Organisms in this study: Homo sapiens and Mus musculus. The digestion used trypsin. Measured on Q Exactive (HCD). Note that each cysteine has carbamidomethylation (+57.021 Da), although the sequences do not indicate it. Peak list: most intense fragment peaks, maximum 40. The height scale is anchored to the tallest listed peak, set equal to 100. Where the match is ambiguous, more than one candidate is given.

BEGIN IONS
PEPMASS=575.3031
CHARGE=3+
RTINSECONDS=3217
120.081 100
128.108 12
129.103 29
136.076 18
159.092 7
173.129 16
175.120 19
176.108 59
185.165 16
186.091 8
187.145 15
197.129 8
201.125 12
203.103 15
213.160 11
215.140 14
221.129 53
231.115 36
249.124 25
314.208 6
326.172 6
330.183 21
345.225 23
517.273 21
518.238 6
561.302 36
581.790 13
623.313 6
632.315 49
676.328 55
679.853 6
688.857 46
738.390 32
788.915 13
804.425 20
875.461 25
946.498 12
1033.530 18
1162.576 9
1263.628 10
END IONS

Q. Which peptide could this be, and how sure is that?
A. FTVLTESAAKN[+0.9840]TDAVR - very strong, 99%

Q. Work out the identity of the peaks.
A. 120.081 = immonium F, 173.129 = TV-CO internal, 175.120 = y1, 185.165 = VL-CO internal, 187.145 = LT-CO internal, 197.129 = LT-H2O internal, 201.125 = TV internal, 213.160 = VL internal, 215.140 = LT internal, 221.129 = a2, 231.115 = b2-H2O, 249.124 = b2, 314.208 = TVL internal, 330.183 = b3-H2O, 345.225 = y3, 517.273 = y10^2+, 561.302 = y5, 581.790 = y11^2+, 623.313 = y12-H2O^2+, 632.315 = y12^2+, 676.328 = y6, 679.853 = y13-H2O^2+, 688.857 = y13^2+, 738.390 = y14^2+, 788.915 = y15^2+, 804.425 = y7, 875.461 = y8, 946.498 = y9, 1033.530 = y10, 1162.576 = y11, 1263.628 = y12